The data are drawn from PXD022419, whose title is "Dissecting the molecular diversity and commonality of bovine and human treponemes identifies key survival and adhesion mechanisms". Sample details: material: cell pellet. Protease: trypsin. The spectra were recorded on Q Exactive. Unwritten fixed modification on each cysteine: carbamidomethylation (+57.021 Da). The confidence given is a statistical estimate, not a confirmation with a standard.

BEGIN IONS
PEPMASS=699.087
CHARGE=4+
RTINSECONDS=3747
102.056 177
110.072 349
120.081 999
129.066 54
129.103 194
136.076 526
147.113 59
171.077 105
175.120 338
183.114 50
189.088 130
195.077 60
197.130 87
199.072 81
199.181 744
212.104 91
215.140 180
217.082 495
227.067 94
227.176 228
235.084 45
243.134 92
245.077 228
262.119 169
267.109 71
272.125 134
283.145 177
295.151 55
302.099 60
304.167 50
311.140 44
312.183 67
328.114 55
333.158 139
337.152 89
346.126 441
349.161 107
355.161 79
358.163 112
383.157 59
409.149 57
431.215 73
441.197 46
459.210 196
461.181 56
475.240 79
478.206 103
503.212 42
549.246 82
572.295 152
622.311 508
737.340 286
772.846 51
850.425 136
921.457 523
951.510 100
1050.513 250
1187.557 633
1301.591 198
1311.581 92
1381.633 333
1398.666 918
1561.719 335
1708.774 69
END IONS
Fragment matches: y1 at 175.12 | y2 at 312.18 | y3 at 475.24 | y4 at 622.31 | y5 at 737.34 | y6 at 850.43 | y7 at 921.46 | y8 at 1050.51 | y9 at 1187.56 | y10 at 1301.59 | y11 at 1398.67 | y12 at 1561.72 | y13 at 1708.77 | b2 at 227.18 | b5 at 572.30 | y2-NH3 at 295.15 | y11-NH3 at 1381.63 | y12-NH3^2+ at 772.85 | a2 at 199.18 | TD-CO internal at 189.09 | IT-H2O internal at 197.13 | TD-H2O internal at 199.07 | PN internal at 212.10 | IT internal at 215.14 | TD internal at 217.08 | DE-H2O internal at 227.07 | EI internal at 243.13 | DE internal at 245.08 | HE internal at 267.11 | DGV internal at 272.13 | FY-CO internal at 283.15 | EDG internal at 302.10 | GVF internal at 304.17 | FY internal at 311.14 | TDE-H2O internal at 328.11 | TDE internal at 346.13 | PNH internal at 349.16 | DEI internal at 358.16 | ITDE internal at 459.21 | PNHE internal at 478.21 | PNHEA internal at 549.25 | E immonium at 102.06 | H immonium at 110.07 | F immonium at 120.08 | Y immonium at 136.08
Likeliest peptide: IITDEIEDGVFYPNHEAIDFYHR (prob. 99%)
Modifications: none
Theoretical neutral mass: 2792.3082 Da
Intensity explained: 88%
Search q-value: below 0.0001